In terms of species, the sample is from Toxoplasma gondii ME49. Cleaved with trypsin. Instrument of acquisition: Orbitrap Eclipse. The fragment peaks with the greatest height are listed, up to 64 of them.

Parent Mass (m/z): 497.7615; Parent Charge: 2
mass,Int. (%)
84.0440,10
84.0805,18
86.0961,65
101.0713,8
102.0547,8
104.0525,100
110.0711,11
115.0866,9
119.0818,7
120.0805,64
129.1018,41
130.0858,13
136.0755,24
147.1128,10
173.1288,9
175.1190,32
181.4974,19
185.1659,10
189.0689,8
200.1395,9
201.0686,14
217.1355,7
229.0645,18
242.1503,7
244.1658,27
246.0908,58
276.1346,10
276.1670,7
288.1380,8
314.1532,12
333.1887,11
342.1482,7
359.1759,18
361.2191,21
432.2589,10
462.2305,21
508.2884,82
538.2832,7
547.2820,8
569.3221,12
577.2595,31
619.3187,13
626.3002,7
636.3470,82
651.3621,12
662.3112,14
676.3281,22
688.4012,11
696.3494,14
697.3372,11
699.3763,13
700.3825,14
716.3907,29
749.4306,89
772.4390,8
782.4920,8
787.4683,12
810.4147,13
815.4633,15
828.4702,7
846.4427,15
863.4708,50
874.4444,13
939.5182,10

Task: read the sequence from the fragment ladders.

Precursor m/z 497.7615 at 2+ works out to 993.508 Da neutral mass.

Beginning at water plus a proton (19.018), read the y ions from the C-terminus:
y1 175.1190: +156.1012 = R
y3 361.2191: +186.1001 = maybe S + V; order not shown
y4 508.2884: +147.0693 = F
y5 636.3470: +128.0586 = Q
y6 749.4306: +113.0836 = L/I
y7 863.4708: +114.0402 = N
From the final y ion to the full peptide (MH+): 131.04 = M

b ladder, starting at 1.007 for a proton, read from the N-terminus:
b2 246.0908: +245.0835 = maybe M + N; order not shown
b3 359.1759: +113.0851 = L/I

So far the sequence reads MNLQF[gap 186.1001]R, with masses in place of the unread parts. Mass does not tell L from I, so L stands for either.

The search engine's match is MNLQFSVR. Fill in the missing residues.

186.1001 = SV (calculated 186.100)
Peptide mass: 993.507 Da (calculated).

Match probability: 99%
Fragment matches:
y1+ 175.1190
y3+ 361.2191
y4+ 508.2884
y5+ 636.3470
y6+ 749.4306
y7+ 863.4708
b2+ 246.0908
b3+ 359.1759
y5-NH3+ 619.3187
y7-NH3+ 846.4427
b2-NH3+ 229.0645
b3-NH3+ 342.1482
internal LQ 242.1503
internal QF 276.1346
immonium Q-NH3 84.0440
immonium L/I 86.0961
immonium Q 101.0713
immonium M 104.0525
immonium F 120.0805